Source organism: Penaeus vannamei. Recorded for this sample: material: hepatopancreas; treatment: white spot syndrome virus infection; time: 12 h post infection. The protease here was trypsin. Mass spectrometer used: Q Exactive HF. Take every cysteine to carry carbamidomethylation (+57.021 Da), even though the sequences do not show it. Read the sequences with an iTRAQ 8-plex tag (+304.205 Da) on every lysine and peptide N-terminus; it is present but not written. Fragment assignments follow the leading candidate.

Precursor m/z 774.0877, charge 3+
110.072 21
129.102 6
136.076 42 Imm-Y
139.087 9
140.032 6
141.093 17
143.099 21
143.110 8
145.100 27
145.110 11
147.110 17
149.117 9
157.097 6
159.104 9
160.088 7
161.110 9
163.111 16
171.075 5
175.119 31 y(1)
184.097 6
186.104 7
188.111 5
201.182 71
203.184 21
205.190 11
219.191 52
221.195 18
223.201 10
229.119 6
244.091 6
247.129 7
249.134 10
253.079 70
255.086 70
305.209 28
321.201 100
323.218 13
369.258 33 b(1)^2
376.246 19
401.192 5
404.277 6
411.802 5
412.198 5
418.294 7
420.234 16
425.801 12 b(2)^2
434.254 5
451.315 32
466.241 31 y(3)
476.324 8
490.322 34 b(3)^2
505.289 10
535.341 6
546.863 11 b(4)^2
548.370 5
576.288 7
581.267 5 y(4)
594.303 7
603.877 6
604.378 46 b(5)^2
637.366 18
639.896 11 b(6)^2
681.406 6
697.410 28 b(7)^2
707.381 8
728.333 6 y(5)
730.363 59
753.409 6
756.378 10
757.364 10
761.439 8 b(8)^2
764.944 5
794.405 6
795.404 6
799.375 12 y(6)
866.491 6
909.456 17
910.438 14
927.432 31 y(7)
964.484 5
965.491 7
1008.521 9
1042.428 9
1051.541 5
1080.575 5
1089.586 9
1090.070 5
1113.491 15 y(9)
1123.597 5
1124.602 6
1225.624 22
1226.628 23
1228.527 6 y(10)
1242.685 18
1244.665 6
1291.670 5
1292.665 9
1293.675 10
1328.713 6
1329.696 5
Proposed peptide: KLELDAN[Deamidated]QAFDQYR
Confidence: secure
Also possible: nothing close
PTMs: deamidation on N7
Molecular formula: C89[13C]14H162N26[15N]2O32
Cleavages seen: 12 of 13
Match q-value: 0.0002
Precursor neutral mass: 2319.241 Da